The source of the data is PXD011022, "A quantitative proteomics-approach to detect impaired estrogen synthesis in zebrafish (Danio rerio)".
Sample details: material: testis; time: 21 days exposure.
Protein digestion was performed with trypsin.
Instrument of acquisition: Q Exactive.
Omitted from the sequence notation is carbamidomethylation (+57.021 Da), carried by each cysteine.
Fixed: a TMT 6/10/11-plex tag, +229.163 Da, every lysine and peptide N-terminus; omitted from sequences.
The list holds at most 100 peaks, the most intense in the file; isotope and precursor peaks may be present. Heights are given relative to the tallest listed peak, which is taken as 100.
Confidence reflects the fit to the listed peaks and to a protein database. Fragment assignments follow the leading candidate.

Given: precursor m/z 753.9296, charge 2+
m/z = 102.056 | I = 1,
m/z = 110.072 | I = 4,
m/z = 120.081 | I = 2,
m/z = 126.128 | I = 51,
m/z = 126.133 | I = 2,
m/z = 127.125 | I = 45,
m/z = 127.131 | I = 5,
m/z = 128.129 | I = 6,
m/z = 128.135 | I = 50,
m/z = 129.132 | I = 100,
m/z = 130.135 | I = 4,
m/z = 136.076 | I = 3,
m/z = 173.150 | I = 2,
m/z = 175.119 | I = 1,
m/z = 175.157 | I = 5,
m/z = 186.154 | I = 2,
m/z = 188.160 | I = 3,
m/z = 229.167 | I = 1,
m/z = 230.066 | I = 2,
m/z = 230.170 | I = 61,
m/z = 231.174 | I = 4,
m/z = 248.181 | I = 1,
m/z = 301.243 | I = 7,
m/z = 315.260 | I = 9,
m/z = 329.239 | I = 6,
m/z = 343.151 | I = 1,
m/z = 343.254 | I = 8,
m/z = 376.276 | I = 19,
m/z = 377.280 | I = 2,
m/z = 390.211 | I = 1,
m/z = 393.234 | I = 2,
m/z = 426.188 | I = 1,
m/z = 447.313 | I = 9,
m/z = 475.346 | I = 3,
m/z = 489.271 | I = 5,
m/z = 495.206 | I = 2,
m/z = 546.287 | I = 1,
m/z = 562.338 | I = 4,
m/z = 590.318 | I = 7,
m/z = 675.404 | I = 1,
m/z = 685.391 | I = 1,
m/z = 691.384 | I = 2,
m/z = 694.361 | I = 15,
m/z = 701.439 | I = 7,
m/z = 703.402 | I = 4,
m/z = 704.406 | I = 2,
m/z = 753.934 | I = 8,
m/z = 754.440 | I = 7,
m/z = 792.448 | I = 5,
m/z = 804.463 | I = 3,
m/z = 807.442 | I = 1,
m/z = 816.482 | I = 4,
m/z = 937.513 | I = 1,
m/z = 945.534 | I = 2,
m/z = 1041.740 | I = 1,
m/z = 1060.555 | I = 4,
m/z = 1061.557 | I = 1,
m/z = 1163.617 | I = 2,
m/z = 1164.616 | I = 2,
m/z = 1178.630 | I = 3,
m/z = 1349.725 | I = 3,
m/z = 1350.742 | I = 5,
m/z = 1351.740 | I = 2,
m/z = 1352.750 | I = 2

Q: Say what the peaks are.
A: 129.13: reporter; 230.17: whole tag; 126.13: reporter; 128.14: reporter; 127.13: reporter; 376.28: y1; 447.31: y2; 753.93: p^2; 590.32: b3; 754.44: p^2 13C; 301.24: a1; 128.13: reporter; 329.24: b1; 489.27: b2; 127.13: reporter; 130.14: reporter; 231.17: whole tag 13C; 562.34: y3; 703.40: b4; 816.48: b5; 1060.56: b7; 1178.63: y8; 804.46: y5; 945.53: b6; 377.28: y1 13C; 704.41: b4 13C; 126.13: reporter; 691.38: y4; 1061.56: b7 13C; 102.06: imm. E; 685.39: b4-H2O; 675.40: a4

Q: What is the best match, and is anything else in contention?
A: VCTILEDAK (confident, 99%)

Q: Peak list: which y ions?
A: y1, y2, y3, y4, y5 and y8.

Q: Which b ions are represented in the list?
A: b1, b2, b3, b4, b5, b6 and b7.